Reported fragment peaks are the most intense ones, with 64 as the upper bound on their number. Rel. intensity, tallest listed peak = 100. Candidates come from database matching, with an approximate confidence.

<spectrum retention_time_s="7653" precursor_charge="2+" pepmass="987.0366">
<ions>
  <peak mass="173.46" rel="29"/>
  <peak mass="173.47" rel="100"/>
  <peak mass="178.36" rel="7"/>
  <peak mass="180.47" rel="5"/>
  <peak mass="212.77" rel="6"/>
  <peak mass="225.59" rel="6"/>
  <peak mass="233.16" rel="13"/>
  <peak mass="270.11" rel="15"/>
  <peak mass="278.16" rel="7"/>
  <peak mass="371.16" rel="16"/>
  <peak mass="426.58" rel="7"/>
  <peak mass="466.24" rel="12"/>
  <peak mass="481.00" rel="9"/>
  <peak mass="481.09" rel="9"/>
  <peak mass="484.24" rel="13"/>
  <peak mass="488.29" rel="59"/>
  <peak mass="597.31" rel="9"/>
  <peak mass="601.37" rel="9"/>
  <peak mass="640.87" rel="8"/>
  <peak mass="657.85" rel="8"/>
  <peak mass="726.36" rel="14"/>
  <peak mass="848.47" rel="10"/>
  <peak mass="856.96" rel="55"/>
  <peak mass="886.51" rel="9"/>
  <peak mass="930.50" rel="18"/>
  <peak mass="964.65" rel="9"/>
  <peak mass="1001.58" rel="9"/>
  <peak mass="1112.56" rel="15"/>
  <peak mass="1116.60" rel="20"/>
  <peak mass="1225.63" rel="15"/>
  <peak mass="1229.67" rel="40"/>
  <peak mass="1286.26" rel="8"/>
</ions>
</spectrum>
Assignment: IFPGDTILETGEVIPLMK, probable, 90%
Mods: none
Precursor error: -0.2 ppm
Explained intensity: 48%
Cleavages seen: 8 of 17
Observed mass: 1972.059 Da
Order not fixed by the main ion series: P3-I7, E9-T10, G11-V13, P15-L16, M17-K18
Fragment assignments:
a(2) 233.16
int. PGD 270.11
y(2) 278.16
int. PGDT 371.16
int. PGDTI 484.24
y(4) 488.29
y(5) 601.37
y(16)++ 856.96
y(8) 886.51
y(17)++ 930.50
y(10) 1116.60
y(11) 1229.67

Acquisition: Species: Sus scrofa. Conditions of this sample: material: vocal fold; treatment: decellularized. The digestion used trypsin. Acquisition was done on Orbitrap Fusion.